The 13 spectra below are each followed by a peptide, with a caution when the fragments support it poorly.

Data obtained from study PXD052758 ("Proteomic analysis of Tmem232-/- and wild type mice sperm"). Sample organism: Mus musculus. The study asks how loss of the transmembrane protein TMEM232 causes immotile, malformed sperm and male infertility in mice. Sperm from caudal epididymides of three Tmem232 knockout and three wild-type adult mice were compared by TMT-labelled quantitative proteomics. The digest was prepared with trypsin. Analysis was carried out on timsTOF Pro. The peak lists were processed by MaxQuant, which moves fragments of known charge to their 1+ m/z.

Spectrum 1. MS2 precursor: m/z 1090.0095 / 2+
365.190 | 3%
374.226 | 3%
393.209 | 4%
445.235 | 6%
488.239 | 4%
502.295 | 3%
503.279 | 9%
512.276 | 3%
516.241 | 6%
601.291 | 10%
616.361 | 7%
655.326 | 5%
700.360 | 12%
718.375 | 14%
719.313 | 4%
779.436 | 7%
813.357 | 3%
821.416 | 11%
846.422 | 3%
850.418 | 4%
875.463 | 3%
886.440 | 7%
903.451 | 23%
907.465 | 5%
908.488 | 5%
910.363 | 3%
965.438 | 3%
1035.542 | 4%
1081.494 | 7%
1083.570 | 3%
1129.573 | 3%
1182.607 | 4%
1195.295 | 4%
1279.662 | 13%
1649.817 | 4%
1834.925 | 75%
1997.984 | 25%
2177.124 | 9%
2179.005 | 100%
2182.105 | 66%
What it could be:
1) TKYWELTYEDC[Carbamidomethyl]MDLLAK: probable
Chemical formula: C98H147N21O31S2 | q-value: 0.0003
Identified fragments: 393.209 (b3) | 821.416 (b6) | 850.418 (y7) | 965.438 (y8) | 1081.494 (prec-NH3++) | 2179.005 (prec)

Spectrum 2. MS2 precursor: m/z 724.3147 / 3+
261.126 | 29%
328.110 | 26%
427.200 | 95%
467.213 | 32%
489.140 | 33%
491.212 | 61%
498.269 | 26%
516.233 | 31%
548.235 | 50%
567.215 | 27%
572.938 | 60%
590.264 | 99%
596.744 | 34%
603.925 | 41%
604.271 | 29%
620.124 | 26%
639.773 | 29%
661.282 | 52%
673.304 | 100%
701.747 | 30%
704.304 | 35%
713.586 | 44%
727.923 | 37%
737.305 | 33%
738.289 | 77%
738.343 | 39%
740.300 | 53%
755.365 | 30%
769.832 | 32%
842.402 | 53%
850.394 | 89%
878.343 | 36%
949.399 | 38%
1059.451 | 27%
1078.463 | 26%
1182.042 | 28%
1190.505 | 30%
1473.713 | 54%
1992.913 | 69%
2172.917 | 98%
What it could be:
1) DPDC[Carbamidomethyl]FKDVVNMLM[Oxidation]YHDR: secure
Chemical formula: C92H139N25O30S3 | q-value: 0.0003
Identified fragments: 328.110 (b3) | 427.200 (y3) | 491.212 (y7++) | 516.233 (y8-CH4SO++) | 548.235 (y8++) | 590.264 (y4) | 661.282 (b11++) | 673.304 (y5-CH4SO) | 737.305 (y5) | 842.402 (y13++) | 850.394 (y6) | 878.343 (b7) | 1059.451 (b9-NH3) | 1078.463 (y8-NH3) | 1190.505 (b10)

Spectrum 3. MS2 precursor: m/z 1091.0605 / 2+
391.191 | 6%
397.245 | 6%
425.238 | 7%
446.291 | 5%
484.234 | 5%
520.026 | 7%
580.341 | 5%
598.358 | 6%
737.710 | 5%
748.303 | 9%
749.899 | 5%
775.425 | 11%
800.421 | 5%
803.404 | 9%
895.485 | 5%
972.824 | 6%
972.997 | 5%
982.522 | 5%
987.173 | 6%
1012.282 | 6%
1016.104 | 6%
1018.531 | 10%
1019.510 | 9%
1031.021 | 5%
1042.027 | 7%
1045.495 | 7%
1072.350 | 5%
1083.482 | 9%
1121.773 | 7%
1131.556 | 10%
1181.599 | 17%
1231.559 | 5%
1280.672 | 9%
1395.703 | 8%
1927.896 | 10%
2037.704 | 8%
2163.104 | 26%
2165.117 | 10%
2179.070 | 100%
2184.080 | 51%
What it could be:
1) QVLSVADTSVYGWATLVSER: probable
Chemical formula: C97H153N25O32 | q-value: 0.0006
Identified fragments: 391.191 (y3) | 580.341 (b6-H2O) | 598.358 (b6) | 775.425 (y7) | 982.522 (b10-H2O) | 1018.531 (y9) | 1181.599 (y10) | 1280.672 (y11)

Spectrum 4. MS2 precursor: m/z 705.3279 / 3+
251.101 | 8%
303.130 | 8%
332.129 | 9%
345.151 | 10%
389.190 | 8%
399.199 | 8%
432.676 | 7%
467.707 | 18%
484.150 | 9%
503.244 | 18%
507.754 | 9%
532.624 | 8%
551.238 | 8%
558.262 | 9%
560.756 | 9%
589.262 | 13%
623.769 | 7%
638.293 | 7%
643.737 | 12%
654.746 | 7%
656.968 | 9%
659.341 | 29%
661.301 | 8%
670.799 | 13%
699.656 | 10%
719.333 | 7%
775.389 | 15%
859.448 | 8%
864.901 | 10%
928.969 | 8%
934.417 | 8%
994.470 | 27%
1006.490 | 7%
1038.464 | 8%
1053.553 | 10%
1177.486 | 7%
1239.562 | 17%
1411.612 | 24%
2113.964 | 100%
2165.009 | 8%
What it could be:
1) DRNPHGQEVSGYIDYAHR: probable
Chemical formula: C90H132N30O30 | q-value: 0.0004
Identified fragments: 467.707 (b8++) | 560.756 (b10++) | 589.262 (b11++) | 661.301 (y5) | 670.799 (b12++) | 699.656 (prec-NH3+++) | 719.333 (y12++) | 864.901 (y15++) | 994.470 (y8) | 2113.964 (prec)

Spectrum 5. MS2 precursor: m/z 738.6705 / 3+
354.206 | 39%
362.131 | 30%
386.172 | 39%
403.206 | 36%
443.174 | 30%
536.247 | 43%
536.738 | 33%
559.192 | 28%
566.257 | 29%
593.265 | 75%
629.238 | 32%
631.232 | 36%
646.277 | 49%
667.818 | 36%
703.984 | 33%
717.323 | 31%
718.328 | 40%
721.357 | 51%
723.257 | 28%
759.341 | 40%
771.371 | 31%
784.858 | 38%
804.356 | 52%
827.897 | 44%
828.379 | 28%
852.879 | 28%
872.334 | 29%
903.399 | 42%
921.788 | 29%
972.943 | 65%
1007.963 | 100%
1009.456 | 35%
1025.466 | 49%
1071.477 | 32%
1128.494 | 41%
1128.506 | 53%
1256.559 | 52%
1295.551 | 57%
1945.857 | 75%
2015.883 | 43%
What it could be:
1) AQANC[Carbamidomethyl]QTALQGPAWAHC[Carbamidomethyl]SSR: probable
Chemical formula: C90H140N32O30S2 | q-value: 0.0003
Identified fragments: 536.247 (y9++) | 629.238 (y5-NH3) | 646.277 (y5) | 717.323 (y6) | 771.371 (y14++) | 903.399 (y7) | 1007.963 (y18++) | 1071.477 (y9) | 1128.506 (y10) | 1256.559 (y11)

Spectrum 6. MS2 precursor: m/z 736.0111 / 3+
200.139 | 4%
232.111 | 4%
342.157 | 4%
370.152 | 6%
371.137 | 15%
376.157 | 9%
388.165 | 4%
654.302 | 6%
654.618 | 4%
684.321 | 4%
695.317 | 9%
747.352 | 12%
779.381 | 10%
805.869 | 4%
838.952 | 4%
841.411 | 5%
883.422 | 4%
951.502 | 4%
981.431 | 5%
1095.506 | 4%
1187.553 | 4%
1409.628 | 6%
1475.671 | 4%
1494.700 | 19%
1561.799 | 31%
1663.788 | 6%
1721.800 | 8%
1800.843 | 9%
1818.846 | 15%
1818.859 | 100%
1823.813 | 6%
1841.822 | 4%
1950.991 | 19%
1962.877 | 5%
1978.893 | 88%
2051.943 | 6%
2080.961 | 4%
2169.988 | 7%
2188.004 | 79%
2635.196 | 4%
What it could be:
1) QVC[Carbamidomethyl]PLDNREWEFQKYGH: probable
Chemical formula: C98H140N28O29S | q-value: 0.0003
Identified fragments: 200.139 (a2) | 370.152 (b3-H2O) | 371.137 (b3-NH3) | 376.157 (y3) | 388.165 (b3) | 695.317 (b6-H2O) | 747.352 (y11++) | 779.381 (y6) | 981.431 (y15-NH3++) | 1095.506 (b9-NH3) | 1409.628 (b11-H2O) | 1475.671 (y11-H2O) | 1721.800 (y13) | 1800.843 (y14-H2O) | 1818.859 (y14) | 1978.893 (y15)

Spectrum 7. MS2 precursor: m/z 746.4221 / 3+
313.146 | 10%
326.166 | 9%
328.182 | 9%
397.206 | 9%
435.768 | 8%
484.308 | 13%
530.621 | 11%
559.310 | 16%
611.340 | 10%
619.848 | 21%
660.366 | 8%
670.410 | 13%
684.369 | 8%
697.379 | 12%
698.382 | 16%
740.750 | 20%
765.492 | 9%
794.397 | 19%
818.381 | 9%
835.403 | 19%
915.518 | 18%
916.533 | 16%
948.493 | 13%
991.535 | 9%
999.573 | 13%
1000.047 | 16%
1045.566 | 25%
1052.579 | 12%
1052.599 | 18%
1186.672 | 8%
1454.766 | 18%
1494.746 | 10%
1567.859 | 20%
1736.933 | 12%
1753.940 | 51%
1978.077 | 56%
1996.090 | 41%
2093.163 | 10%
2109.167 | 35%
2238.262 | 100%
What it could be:
1) KLELSVLSESVHSLRPSDIK: secure
Chemical formula: C98H169N27O32 | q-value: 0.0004
Identified fragments: 435.768 (b8++) | 484.308 (b4) | 559.310 (y5) | 611.340 (y11-NH3++) | 619.848 (y11++) | 670.410 (b6) | 684.369 (y12++) | 698.382 (y6-NH3) | 740.750 (prec-NH3+++) | 765.492 (b7-H2O) | 915.518 (y8) | 999.573 (b9) | 1052.579 (y9) | 1454.766 (y13) | 1567.859 (y14) | 1736.933 (y16-NH3) | 1753.940 (y16) | 1978.077 (b18) | 1996.090 (y18) | 2109.167 (y19)

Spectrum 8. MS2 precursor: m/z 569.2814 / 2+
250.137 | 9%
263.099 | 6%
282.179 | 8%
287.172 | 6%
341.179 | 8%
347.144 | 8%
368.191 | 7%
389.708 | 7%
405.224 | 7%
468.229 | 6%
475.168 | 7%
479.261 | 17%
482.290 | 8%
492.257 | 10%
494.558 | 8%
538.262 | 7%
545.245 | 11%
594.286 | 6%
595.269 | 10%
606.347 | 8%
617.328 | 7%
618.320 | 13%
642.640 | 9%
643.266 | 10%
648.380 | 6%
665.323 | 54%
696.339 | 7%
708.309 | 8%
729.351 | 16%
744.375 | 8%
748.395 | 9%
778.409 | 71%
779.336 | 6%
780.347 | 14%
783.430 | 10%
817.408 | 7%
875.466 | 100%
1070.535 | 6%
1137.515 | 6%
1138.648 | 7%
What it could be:
1) DFPLADGFQK: secure
Chemical formula: C53H76N12O16 | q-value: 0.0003
Identified fragments: 263.099 (b2) | 282.179 (int(PLA)) | 389.708 (y7++) | 479.261 (y4) | 594.286 (y5) | 665.323 (y6) | 778.409 (y7) | 875.466 (y8)

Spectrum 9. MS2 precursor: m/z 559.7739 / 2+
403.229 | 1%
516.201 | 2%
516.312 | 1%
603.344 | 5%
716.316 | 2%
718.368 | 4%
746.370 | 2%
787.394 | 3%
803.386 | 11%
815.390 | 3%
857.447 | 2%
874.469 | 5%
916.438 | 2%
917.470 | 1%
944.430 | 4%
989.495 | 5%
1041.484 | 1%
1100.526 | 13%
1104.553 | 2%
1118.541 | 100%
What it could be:
1) EDRDSLVER: secure
Chemical formula: C44H75N15O19 | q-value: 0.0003
Identified fragments: 403.229 (y3) | 516.201 (b4) | 516.312 (y4) | 603.344 (y5) | 716.316 (b6) | 718.368 (y6) | 787.394 (a7) | 815.390 (b7) | 857.447 (y7-NH3) | 874.469 (y7) | 916.438 (a8) | 944.430 (b8) | 989.495 (y8) | 1118.541 (prec)

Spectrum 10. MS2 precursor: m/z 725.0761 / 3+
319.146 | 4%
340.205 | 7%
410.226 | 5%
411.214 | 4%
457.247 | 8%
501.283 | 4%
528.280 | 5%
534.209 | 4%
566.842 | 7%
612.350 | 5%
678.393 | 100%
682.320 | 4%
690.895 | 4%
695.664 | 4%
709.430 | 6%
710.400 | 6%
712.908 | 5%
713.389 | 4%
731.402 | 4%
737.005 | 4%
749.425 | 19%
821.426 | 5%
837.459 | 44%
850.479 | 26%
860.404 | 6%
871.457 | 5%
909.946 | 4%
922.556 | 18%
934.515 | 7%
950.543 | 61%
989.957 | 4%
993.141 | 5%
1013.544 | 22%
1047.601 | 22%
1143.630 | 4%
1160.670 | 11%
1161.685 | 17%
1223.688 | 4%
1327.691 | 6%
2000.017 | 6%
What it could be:
1) QLVRPDQLPIYTAPPLHSK: probable
Chemical formula: C100H161N27O27 | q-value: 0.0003
Identified fragments: 410.226 (b7-H2O++) | 612.350 (y11++) | 678.393 (y6) | 712.908 (b12++) | 749.425 (y7) | 837.459 (b7) | 850.479 (y8) | 950.543 (b8) | 1013.544 (y9) | 1047.601 (b9) | 1143.630 (b10-NH3) | 1160.670 (b10) | 1223.688 (y11)

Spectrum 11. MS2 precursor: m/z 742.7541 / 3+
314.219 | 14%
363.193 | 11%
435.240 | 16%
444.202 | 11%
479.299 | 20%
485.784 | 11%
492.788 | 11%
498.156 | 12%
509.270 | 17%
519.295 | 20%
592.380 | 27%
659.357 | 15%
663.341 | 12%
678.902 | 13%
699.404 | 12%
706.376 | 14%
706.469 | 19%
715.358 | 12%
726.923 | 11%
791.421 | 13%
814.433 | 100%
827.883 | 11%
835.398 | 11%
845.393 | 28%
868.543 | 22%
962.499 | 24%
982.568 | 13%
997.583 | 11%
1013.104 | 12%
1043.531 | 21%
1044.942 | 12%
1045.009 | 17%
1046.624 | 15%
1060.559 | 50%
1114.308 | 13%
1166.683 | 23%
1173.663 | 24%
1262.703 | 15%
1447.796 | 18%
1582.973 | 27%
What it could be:
1) KLEQDTVFVLANYILFKGK: probable
Chemical formula: C106H168N24O28 | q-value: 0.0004
Identified fragments: 314.219 (y3-H2O) | 479.299 (y4) | 592.380 (y5) | 715.358 (b6) | 814.433 (b7) | 868.543 (y7) | 982.568 (y8) | 1043.531 (b9-NH3) | 1060.559 (b9) | 1166.683 (y10) | 1173.663 (b10)

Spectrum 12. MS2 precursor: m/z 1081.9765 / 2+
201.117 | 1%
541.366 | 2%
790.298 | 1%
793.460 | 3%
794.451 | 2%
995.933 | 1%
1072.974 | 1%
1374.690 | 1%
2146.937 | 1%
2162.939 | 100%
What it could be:
1) TVIKVHDGPC[Carbamidomethyl]EHSSDESEH: uncertain
Identified fragments: 541.366 (b5) | 790.298 (y7) | 793.460 (b7) | 995.933 (b18-NH3++) | 1072.974 (prec-H2O++) | 2162.939 (prec)

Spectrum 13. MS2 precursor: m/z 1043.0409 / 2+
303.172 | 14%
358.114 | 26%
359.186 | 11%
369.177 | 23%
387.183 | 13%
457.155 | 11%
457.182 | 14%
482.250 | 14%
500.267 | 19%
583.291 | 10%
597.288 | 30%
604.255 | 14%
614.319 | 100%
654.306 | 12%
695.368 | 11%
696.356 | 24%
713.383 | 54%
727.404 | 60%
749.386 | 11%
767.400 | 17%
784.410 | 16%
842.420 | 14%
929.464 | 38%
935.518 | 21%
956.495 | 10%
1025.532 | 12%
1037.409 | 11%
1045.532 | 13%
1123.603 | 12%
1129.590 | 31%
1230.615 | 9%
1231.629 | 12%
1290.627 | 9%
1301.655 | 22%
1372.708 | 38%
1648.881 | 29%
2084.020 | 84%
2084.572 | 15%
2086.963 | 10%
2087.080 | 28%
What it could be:
1) DGTILNVAATSISDLPVDQR: secure
Chemical formula: C88H149N25O33 | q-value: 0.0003
Identified fragments: 303.172 (y2) | 369.177 (b4-H2O) | 387.183 (b4) | 482.250 (b5-H2O) | 500.267 (b5) | 597.288 (b6-NH3) | 614.319 (b6) | 695.368 (b7-H2O) | 696.356 (b7-NH3) | 713.383 (b7) | 727.404 (y6) | 767.400 (b8-NH3) | 784.410 (b8) | 842.420 (y7) | 929.464 (y8) | 956.495 (b10) | 1025.532 (b11-H2O) | 1129.590 (y10) | 1230.615 (y11) | 1301.655 (y12) | 1372.708 (y13)